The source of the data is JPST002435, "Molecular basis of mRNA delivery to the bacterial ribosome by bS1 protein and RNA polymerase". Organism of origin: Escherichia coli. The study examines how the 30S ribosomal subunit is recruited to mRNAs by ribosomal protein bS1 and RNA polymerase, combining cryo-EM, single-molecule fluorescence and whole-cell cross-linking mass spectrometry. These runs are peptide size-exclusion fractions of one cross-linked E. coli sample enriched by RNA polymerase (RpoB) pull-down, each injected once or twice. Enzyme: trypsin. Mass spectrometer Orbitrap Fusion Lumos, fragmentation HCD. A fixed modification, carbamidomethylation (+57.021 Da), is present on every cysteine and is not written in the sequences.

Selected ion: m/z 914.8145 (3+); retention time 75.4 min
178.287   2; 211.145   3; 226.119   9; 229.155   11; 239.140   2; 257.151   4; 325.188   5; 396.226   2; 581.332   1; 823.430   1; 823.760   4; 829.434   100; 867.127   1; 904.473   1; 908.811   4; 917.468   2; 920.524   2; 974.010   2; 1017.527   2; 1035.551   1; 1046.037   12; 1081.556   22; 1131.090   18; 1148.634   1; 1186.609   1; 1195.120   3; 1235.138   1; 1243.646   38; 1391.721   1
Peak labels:
mz,ion
920.52,y7
1035.55,y8
1148.63,y9
1391.72,y11
917.47,y15++
974.01,y16++
1017.53,y17++
1046.04,y18++
1081.56,y19++
1131.09,y20++
1195.12,y21++
1243.65,y22++
829.43,y22+++
867.13,y23+++
257.15,b2
581.33,b5
1186.61,y21-NH3++
1235.14,y22-NH3++
239.14,b2-H2O
229.16,a2
908.81,prec-H2O+++
211.15,internal IP
226.12,internal PQ
325.19,internal PQV
396.23,internal PQVA
ID: E(me)IPQVAGSLEEALNELDLDREFLK
Assignment confidence: 90%
Molecular formula: C121H196N30O42
Share of listed intensity explained: 97%
Bonds covered: 13 of 23
Organism: Escherichia coli
Precursor neutral mass: 2741.422 Da
Residues the ladder does not order: E10-L13, N14-E15, L18-K24